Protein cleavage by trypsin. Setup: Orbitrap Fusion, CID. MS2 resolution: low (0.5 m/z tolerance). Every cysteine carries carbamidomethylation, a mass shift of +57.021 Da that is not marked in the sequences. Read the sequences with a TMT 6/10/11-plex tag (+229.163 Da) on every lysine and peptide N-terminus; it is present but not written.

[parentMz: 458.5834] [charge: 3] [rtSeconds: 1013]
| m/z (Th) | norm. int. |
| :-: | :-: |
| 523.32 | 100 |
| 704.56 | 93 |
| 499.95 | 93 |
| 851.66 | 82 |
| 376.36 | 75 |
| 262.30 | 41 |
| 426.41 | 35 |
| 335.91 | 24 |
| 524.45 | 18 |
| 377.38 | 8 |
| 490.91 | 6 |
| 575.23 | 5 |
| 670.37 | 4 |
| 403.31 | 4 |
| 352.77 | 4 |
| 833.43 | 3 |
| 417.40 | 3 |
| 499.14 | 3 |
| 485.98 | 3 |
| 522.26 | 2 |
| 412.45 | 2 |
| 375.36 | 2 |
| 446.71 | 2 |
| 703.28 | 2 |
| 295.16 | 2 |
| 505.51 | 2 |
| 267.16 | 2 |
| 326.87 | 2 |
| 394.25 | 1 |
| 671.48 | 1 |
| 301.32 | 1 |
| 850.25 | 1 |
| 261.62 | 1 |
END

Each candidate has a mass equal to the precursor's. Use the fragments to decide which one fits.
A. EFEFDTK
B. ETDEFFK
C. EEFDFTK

The answer is B.

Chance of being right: 98%
Peak annotations: y2^2 = 262.30; y3^2 = 335.91; b4^2 = 352.77; y1 = 376.36; y1 iso1 = 377.38; b5-18^2 = 417.40; b5^2 = 426.41; b6-18^2 = 490.91; b6^2 = 499.95; y2 = 523.32; y2 iso1 = 524.45; b3 = 575.23; y3 = 670.37; y3 iso1 = 671.48; b4 = 704.56; b5-18 = 833.43; b5 = 851.66